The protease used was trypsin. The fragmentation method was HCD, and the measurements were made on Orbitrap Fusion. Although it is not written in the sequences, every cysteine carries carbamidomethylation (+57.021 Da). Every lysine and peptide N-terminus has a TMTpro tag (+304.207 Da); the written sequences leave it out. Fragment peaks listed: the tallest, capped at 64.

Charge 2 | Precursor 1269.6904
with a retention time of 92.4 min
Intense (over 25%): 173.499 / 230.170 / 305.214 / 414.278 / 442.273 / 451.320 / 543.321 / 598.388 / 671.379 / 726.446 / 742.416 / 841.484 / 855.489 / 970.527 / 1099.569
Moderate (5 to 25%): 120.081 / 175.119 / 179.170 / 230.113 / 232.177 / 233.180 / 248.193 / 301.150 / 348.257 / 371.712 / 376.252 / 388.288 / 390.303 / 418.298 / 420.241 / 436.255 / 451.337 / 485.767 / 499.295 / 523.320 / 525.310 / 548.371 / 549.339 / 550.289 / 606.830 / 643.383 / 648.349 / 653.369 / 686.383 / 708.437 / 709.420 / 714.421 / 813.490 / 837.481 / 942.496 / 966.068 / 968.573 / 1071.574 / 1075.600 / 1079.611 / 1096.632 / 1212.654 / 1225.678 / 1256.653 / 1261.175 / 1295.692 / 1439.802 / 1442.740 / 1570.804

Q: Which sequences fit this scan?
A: HTQAVEELTEQLEQFK - 99%

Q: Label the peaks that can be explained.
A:
120.081	imm F
230.113	int(TQ)
301.150	int(TQA)
305.214	intact tag
414.278	a_1
442.273	b_1
451.320	y_1
525.310	b_2-H2O
543.321	b_2
598.388	y_2
606.830	b_8++
643.383	a_3
648.349	b_9-H2O++
653.369	b_3-H2O
671.379	b_3
708.437	y_3-H2O
709.420	y_3-NH3
714.421	a_4
726.446	y_3
742.416	b_4
813.490	a_5
837.481	y_4-H2O
841.484	b_5
855.489	y_4
968.573	y_5
970.527	b_6
1071.574	a_7
1079.611	y_6-NH3
1096.632	y_6
1099.569	b_7
1212.654	b_8
1225.678	y_7
1261.175	p-NH3++
1295.692	b_9-H2O
1439.802	y_9
1442.740	b_10
1570.804	b_11

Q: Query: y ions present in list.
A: y1, y2, y3, y4, y5, y6, y7 and y9.

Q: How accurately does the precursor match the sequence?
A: Taking 1269.6884 as the calculated m/z, the error equals +1.6 ppm.

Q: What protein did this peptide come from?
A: Myosin heavy chain 11 (Myh11, A0A8I5ZNN9), residues 1208 to 1223.

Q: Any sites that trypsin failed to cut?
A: Count: 0.